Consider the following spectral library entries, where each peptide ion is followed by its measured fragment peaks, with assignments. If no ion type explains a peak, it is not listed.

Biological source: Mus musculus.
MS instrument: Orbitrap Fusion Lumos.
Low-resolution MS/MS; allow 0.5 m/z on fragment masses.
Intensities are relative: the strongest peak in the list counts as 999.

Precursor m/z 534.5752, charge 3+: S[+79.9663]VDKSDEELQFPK
129.1	586	y1-H2O
147.1	518	y1
169.1	313	b2-H3PO4
226.2	365	y2-H2O
244.2	999	y2
373.2	161	y3-H2O
391.3	497	y3
392.3	140	y3 isotope
519.3	261	y4
614.3	186	b6-H3PO4 or y5-H2O
632.4	295	y5
668.6	163	y11++
743.3	203	b7-H3PO4
761.4	213	y6
762.5	134	y6 isotope
872.4	183	b8-H3PO4
1092.6	179	y9
Match probability: 0.90
Alternative assignments: SVDKS[+79.9663]DEELQFPK (prob. 0.05)

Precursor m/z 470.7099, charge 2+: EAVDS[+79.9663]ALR
173.1	452	a2
175.1	822	y1
201.2	269	b2
272.2	475	a3
288.2	283	y2
342.2	306	y3-NH3
359.2	871	y3
360.1	223	y3 isotope
428.2	547	y4-H3PO4
526.3	233	y4
543.3	999	y5-H3PO4
544.3	286	y5-H3PO4 isotope
641.4	226	y5
642.4	244	y6-H3PO4
Match probability: 0.99